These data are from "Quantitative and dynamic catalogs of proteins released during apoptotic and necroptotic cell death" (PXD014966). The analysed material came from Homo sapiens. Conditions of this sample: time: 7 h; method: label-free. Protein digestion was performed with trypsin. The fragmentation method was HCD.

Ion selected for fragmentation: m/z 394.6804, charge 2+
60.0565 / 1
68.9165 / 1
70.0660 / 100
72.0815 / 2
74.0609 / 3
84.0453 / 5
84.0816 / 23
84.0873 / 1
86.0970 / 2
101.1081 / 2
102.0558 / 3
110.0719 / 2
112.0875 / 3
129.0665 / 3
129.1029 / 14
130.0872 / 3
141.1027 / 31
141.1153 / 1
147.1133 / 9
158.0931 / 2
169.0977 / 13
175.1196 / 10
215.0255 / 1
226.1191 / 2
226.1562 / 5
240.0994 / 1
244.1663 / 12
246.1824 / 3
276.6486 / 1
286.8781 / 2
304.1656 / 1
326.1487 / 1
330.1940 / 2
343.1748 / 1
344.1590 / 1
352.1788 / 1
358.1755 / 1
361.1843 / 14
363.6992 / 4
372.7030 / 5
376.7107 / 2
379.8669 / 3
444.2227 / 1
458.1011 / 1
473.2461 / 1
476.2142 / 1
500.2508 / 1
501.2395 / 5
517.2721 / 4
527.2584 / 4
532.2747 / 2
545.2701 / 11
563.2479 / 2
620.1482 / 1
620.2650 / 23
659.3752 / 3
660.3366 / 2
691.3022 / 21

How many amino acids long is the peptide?
Length: 8 residues.

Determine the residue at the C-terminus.
R, that is, arginine.

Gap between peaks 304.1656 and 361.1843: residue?
With a residue mass of 57.0215, glycine (G) matches the gap of 57.0187.

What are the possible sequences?
PAGSDGER
Chance of being right: 0.99

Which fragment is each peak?
  70.0660 imm. P
  141.1027 a2+
  620.2650 y6+
  691.3022 y7+
  361.1843 y3+
  169.0977 b2+
  175.1196 y1+
  84.0453 imm. E-H2O
  129.0665 internal-AG
  112.0875 imm. R-NH3
  102.0558 imm. E
  226.1191 b3+
  563.2479 y5+
  158.0931 y1-NH3+
  476.2142 y4+
  343.1748 y3-H2O+
  304.1656 y2+
  344.1590 y3-NH3+

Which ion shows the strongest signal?
m/z 70.0660 is imm. P: the immonium ion of proline.

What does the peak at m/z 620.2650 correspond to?
The signal at m/z 620.2650 is annotated y6+: the last 6 residues (GSDGER), charge 1+.

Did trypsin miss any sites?
No site was missed.

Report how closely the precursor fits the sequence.
That is an error of +0.3 ppm, since the calculated m/z is 394.6803.